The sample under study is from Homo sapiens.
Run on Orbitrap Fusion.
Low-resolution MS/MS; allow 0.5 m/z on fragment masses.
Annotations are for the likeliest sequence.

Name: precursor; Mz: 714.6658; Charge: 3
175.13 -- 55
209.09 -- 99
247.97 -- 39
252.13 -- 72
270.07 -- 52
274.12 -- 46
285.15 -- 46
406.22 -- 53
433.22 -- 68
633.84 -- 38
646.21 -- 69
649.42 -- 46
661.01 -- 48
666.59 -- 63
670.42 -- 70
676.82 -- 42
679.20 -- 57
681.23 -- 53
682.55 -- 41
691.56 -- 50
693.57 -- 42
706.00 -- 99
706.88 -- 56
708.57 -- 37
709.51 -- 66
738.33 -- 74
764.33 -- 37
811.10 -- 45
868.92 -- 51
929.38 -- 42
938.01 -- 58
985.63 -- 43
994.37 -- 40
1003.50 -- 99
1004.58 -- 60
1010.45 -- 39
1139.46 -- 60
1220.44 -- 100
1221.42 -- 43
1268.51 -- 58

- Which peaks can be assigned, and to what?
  {"y2": 270.07, "y3": 406.22, "y5": 649.42, "y6": 764.33, "y8": 1010.45, "y9": 1139.46, "y10": 1268.51, "y15++": 938.01, "b6": 738.33, "b14++": 868.92, "b16++": 994.37, "b8 or y16++": 1003.50}

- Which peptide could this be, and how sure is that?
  {"K[+8.0142]MADFHK[+8.0142]EEMDDQDK[+8.0142]DK[+8.0142]": "very strong, 99%"}

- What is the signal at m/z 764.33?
  m/z 764.33 = y6; the last 6 residues (DQDKDK), charge 1+.